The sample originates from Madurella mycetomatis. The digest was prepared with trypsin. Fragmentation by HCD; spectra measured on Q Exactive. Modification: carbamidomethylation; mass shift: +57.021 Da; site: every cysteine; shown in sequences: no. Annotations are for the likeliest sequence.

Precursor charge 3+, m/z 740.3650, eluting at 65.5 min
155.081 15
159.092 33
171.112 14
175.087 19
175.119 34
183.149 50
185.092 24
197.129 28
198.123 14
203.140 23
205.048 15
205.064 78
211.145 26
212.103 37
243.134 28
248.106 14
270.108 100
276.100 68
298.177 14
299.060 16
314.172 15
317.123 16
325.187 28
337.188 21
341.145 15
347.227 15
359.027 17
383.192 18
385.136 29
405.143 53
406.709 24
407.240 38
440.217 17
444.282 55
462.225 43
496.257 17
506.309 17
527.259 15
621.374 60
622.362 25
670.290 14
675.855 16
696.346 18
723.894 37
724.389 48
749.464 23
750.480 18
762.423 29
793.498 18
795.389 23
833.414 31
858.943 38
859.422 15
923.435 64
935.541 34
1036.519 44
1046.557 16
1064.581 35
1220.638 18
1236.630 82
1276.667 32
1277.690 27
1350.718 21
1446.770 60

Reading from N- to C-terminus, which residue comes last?
It is arginine (R).

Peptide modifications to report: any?
Yes. On the peptide: oxidation on M1.

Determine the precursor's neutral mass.
2218.073 Da, from (m/z − 1.00728) × 3.

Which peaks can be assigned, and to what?
y1+ at 175.119; y5+ at 621.374; y6+ at 749.464; y7+ at 935.541; y8+ at 1064.581; y10+ at 1236.630; y12+ at 1446.770; y12++ at 723.894; y19++ at 1036.519; b2+ at 205.064; b3+ at 276.100; b4+ at 405.143; b3-CH4SO+ at 212.103; b4-CH4SO+ at 341.145; a3+ at 248.106; internal-PGD at 270.108; internal-EVPG at 383.192; Imm-W at 159.092; y12++ isotope at 724.389

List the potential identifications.
1) M(ox)GAEVPGDPLGDEWKGYILR (99%)

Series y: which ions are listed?
y1, y5, y6, y7, y8, y10, y12 and y19.

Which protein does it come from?
40S ribosomal protein S6 (MMYC01_200757, A0A175WH16), residues 31 to 50.

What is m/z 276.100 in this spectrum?
At m/z 276.100: b3+, corresponding to the first 3 residues (MGA), charge 1+.

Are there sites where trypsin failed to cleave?
Number missed: 1, directly after K15.